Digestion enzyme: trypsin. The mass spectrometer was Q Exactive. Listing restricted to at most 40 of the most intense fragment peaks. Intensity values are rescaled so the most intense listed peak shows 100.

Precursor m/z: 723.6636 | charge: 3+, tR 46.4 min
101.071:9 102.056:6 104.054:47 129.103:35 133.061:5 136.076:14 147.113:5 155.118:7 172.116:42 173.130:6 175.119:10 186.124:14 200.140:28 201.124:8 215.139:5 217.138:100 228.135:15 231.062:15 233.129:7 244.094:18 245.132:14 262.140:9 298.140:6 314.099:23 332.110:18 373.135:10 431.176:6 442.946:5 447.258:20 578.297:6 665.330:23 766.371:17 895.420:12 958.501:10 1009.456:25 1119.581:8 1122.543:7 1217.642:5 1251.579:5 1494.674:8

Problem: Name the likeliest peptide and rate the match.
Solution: {"MLDDTVDQEINETSMGKDK": "99%"}

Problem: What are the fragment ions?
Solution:
217.138,a2
104.054,Imm-M
129.103,y1-H2O
200.140,int(IN-CO)
1009.456,y9
314.099,int(DDT-H2O)
665.330,y6
447.258,y4
244.094,int(DQ)
332.110,int(DDT)
766.371,y7
228.135,int(IN)
231.062,int(DD)
186.124,int(GK)
245.132,b2
895.420,y8
373.135,int(DQE)
262.140,y2
101.071,Imm-Q
201.124,int(TV)
1494.674,y13
1122.543,y10
578.297,y5
102.056,Imm-E
173.130,int(TV-CO)
431.176,int(DDTV)
147.113,y1
1251.579,y11

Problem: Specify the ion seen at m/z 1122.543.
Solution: You are looking at y10 at m/z 1122.543, which corresponds to the last 10 residues (INETSMGKDK), charge 1+.

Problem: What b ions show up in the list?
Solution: b2.

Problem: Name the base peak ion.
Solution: m/z 217.138, ion a2, the first 2 residues (ML), charge 1+, minus CO.